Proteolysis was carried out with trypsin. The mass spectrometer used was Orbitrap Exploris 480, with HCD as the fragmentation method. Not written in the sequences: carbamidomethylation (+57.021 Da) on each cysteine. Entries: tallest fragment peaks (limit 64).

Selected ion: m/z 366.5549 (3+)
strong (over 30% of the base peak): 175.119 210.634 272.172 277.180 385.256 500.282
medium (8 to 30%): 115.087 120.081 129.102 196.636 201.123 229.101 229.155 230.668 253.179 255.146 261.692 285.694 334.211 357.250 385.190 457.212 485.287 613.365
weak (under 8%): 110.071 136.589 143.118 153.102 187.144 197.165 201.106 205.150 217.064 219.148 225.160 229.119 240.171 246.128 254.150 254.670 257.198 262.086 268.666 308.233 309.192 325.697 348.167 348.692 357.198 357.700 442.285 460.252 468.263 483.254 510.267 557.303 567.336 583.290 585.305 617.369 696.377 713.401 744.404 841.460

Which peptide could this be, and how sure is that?
KKPMIDLPR, 99%

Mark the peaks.
129.102 is b2++, 136.589 is y2++, 175.119 is y1, 201.106 is int(PM-CO), 201.123 is int(ID-CO), 229.101 is int(PM), 229.119 is int(ID), 240.171 is b2-NH3, 255.146 is y2-NH3, 257.198 is b2, 272.172 is y2, 348.692 is b6-NH3++, 357.198 is int(KPM), 385.256 is y3, 457.212 is int(PMID), 468.263 is b4-NH3, 483.254 is y4-NH3, 485.287 is b4, 500.282 is y4, 613.365 is y5, 696.377 is b6-NH3, 713.401 is b6, 744.404 is y6, 841.460 is y7